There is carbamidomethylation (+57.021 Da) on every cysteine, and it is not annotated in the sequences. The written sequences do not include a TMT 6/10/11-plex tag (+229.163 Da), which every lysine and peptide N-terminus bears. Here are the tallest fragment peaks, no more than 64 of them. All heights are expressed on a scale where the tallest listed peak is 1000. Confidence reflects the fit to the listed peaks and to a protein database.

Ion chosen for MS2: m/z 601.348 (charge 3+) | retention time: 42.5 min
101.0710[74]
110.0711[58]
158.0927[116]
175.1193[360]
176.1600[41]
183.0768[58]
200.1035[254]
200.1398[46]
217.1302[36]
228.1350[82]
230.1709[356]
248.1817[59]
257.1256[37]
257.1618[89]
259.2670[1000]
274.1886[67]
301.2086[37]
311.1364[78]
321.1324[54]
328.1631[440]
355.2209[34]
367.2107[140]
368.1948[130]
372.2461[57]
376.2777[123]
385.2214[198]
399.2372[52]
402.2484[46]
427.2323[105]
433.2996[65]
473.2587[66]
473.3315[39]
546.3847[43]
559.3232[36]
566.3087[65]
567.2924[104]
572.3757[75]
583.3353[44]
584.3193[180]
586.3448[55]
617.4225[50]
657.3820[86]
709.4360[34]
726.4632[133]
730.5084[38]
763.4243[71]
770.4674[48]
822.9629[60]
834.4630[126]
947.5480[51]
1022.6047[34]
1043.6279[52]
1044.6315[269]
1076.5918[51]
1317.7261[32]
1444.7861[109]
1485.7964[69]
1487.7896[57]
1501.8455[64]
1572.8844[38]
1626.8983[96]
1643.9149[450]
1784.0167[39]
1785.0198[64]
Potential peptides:
1. AAIDYAIEHGRK 90%
Monoisotopic mass: 1801.0252 Da
Matched intensity: 19%
Backbone bonds with an ion: 8 of 11
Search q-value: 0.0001
Protein match: Isocitrate dehydrogenase [NADP] (icd, P39126)
Position in protein: 203-214
Taxon: Bacillus subtilis
Peak annotations:
101.0710[74] ?
110.0711[58] imm H
158.0927[116] ?
175.1193[360] ?
176.1600[41] ?
183.0768[58] ?
200.1035[254] ?
200.1398[46] ?
217.1302[36] ?
228.1350[82] ?
230.1709[356] whole tag
248.1817[59] ?
257.1256[37] ?
257.1618[89] ?
259.2670[1000] ?
274.1886[67] ?
301.2086[37] b1
311.1364[78] ?
321.1324[54] ?
328.1631[440] ?
355.2209[34] y4-NH3++
367.2107[140] ?
368.1948[130] ?
372.2461[57] b2
376.2777[123] y1
385.2214[198] ?
399.2372[52] ?
402.2484[46] ?
427.2323[105] ?
433.2996[65] ?
473.2587[66] ?
473.3315[39] ?
546.3847[43] ?
559.3232[36] ?
566.3087[65] ?
567.2924[104] ?
572.3757[75] y3-NH3
583.3353[44] ?
584.3193[180] ?
586.3448[55] ?
617.4225[50] ?
657.3820[86] ?
709.4360[34] y4-NH3
726.4632[133] y4
730.5084[38] ?
763.4243[71] b5
770.4674[48] ?
822.9629[60] ?
834.4630[126] b6
947.5480[51] b7
1022.6047[34] y7-NH3
1043.6279[52] ?
1044.6315[269] ?
1076.5918[51] b8
1317.7261[32] y9
1444.7861[109] ?
1485.7964[69] ?
1487.7896[57] ?
1501.8455[64] y11
1572.8844[38] ?
1626.8983[96] ?
1643.9149[450] ?
1784.0167[39] ?
1785.0198[64] ?
Probably mixed in: NELAIGK [z=2] - 433.2996: y2, 473.2587: b2, 546.3847: y3, 586.3448: b3, 617.4225: y4, 657.3820: b4, 730.5084: y5, 770.4674: b5

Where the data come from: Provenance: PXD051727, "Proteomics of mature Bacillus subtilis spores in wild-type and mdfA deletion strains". The sample under study is from Bacillus subtilis PY79. Experimental condition: strain: PY79; material: mature spores; extract: high pH reversed-phase peptide fraction; fraction: 4. Proteins were subjected to digestion with trypsin. Mass spectrometer used: Orbitrap Fusion.